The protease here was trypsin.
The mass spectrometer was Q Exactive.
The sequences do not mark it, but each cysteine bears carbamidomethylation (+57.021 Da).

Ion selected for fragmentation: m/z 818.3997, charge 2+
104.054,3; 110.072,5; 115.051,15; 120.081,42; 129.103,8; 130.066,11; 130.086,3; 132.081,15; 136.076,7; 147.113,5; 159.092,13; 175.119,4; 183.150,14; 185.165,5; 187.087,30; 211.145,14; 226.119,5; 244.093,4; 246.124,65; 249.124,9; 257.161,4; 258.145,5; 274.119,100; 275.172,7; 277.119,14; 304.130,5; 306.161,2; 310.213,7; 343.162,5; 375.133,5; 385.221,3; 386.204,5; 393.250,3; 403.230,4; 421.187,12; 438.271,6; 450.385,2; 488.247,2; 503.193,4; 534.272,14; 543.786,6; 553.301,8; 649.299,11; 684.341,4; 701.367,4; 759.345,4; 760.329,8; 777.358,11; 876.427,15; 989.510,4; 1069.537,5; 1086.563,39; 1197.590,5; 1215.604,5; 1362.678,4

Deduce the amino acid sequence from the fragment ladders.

The precursor m/z of 818.3997 at charge 2+ translates to a neutral mass of 1634.785 Da.

y series, C-terminal residue first, counted from water plus a proton (19.018):
y1 147.113: +128.095 = K
y2 275.172: +128.059 = Q
y3 403.230: +128.058 = Q
y4 534.272: +131.042 = M
y5 649.299: +115.027 = D
y6 777.358: +128.059 = Q
y7 876.427: +99.069 = V
y8 989.510: +113.083 = L/I
y9 1086.563: +97.053 = P
y10 1215.604: +129.041 = E
y11 1362.678: +147.074 = F
MH+ - last y ion: 273.11 = maybe C(+57.02) + L/I, or S + W; order not shown

b ions in order from the N-terminus, measured from a proton (1.007):
b2 274.119: +273.112 = maybe C(+57.02) + L/I, or S + W; order not shown
b3 421.187: +147.068 = F

Sequence with mass gaps: <273.112>FEPLVQDMQQK. Mass does not tell L from I, so L stands for either.

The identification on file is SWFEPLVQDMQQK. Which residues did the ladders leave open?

273.112 = SW (calculated 273.111)
Calculated mass 1634.776 Da; observed 1634.785 Da.

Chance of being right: 0.99
Fragment ions: y1 = 147.113, y2 = 275.172, y3 = 403.230, y4 = 534.272, y5 = 649.299, y6 = 777.358, y7 = 876.427, y8 = 989.510, y9 = 1086.563, y9 2+ = 543.786, y10 = 1215.604, y11 = 1362.678, b2 = 274.119, b3 = 421.187, y1-H2O = 129.103, y1-NH3 = 130.086, y2-H2O = 257.161, y2-NH3 = 258.145, y3-H2O = 385.221, y3-NH3 = 386.204, y6-H2O = 759.345, y6-NH3 = 760.329, y9-NH3 = 1069.537, y10-H2O = 1197.590, a2 = 246.124, internal PL-CO = 183.150, internal PL = 211.145, internal QD = 244.093, internal FE-CO = 249.124, internal FE = 277.119, internal PLV = 310.213, internal VQD = 343.162, internal QDM = 375.133, internal PLVQ = 438.271, internal QDMQ = 503.193, internal PLVQD = 553.301, internal PLVQDM = 684.341, immonium M = 104.054, immonium F = 120.081, immonium W = 159.092